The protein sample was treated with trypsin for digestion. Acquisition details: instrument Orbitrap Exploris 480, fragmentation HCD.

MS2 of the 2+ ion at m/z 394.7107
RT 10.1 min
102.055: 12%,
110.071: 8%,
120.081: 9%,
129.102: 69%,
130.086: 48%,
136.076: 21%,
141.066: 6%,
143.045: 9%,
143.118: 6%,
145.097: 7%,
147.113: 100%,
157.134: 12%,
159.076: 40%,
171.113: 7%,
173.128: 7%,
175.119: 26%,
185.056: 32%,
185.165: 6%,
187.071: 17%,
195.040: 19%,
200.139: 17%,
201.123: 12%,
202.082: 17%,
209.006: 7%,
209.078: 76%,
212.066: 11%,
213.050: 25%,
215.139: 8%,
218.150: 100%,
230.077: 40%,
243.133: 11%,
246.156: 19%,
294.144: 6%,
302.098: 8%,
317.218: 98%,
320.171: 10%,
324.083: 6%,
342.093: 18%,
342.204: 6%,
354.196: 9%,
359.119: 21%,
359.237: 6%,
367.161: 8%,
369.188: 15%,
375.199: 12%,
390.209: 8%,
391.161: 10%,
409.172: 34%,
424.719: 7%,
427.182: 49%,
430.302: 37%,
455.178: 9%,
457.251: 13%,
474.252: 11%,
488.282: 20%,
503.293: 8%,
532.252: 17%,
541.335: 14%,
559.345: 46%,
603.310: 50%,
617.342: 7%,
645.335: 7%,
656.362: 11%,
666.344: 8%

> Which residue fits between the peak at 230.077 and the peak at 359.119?
A difference of 129.042 is observed; it matches glutamate (E), residue mass 129.043.

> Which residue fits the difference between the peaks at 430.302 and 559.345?
That is a gap of 129.043, so it matches glutamate (E) (residue mass 129.043).

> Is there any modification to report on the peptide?
No.

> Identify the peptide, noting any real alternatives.
DNEIVAK, 99%

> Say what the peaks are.
102.055 (E immonium), 129.102 (y1-H2O), 130.086 (y1-NH3), 143.118 (internal VA-CO), 147.113 (y1), 171.113 (internal VA), 200.139 (y2-H2O), 201.123 (y2-NH3), 202.082 (a2), 212.066 (b2-H2O), 213.050 (b2-NH3), 215.139 (internal EI-CO), 218.150 (y2), 230.077 (b2), 243.133 (internal EI), 317.218 (y3), 342.093 (b3-NH3), 342.204 (internal EIV), 359.119 (b3), 430.302 (y4), 455.178 (b4-NH3), 541.335 (y5-H2O), 559.345 (y5), 656.362 (y6-NH3)

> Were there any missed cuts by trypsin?
Count: 0.

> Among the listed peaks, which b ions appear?
b2 and b3.

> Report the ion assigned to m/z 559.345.
m/z 559.345 = y5; the last 5 residues (EIVAK), charge 1+.

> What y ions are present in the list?
y1, y2, y3, y4 and y5.